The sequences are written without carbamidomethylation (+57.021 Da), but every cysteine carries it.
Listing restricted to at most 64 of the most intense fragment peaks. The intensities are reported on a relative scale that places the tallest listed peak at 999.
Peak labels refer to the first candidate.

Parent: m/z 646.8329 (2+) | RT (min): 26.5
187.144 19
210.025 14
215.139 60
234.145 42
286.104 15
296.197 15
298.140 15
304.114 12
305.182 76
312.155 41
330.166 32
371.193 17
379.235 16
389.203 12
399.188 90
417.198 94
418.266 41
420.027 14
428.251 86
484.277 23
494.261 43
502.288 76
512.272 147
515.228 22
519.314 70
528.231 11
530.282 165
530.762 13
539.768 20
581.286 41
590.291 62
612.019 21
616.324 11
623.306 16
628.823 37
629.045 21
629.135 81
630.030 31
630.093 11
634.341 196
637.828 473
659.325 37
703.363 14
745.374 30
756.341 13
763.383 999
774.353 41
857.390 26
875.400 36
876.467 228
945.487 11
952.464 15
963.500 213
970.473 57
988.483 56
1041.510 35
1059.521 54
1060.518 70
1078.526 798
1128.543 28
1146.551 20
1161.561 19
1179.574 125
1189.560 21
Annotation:
y2 +SK: 234.145
y3 +A: 305.182
y4 +I: 418.266
y5 +T: 519.314
y6 +D: 634.341
y7 +E: 763.383
y8 +I: 876.467
y9 +S: 963.500
y10 +D: 1078.526
y10^2: 539.768
y11 +T: 1179.574
y11^2: 590.291
b2 +IT: 215.139
b3 +D: 330.166
b4 +S: 417.198
b5 +I: 530.282
b6 +E: 659.325
b7 +D: 774.353
b8 +T: 875.400
b9 +I: 988.483
b10 +A: 1059.521
b11 +S: 1146.551
y5-NH3: 502.288
y6-H2O: 616.324
y7-H2O: 745.374
y9-H2O: 945.487
y10-H2O: 1060.518
y10-H2O^2: 530.762
y11-H2O: 1161.561
y11-H2O^2: 581.286
b3-H2O: 312.155
b4-H2O: 399.188
b5-H2O: 512.272
b7-H2O: 756.341
b8-H2O: 857.390
b9-H2O: 970.473
b10-H2O: 1041.510
b11-H2O: 1128.543
a2: 187.144
a4: 389.203
p-H2O^2: 637.828
TDS-H2O internal: 286.104
TDS internal: 304.114
What it could be: {"ITDSIEDTIASK": "99%"}
PTMs: none | Calculated monoisotopic mass: 1291.6507 Da | Precursor error: +0.4 ppm | Bond coverage: 11 of 11 | Protein match: Isocitrate dehydrogenase [NADP] (icd, P65099) | Protein positions: 381-392 | Taxon: Staphylococcus aureus | Observed mass: 1291.651 Da | Stretches of unproven order: none

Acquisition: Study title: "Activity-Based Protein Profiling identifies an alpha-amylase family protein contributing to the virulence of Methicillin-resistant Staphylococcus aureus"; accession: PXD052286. Sample species: Staphylococcus aureus. Experimental condition: strain: USA300 JE2; material: cells; medium: tryptic soy agar with 100 mM MgCl2; time: 24 h growth; extract: streptavidin enrichment of probe-labelled proteins. Digestion: trypsin. Spectra from LTQ Orbitrap, fragmentation method CID.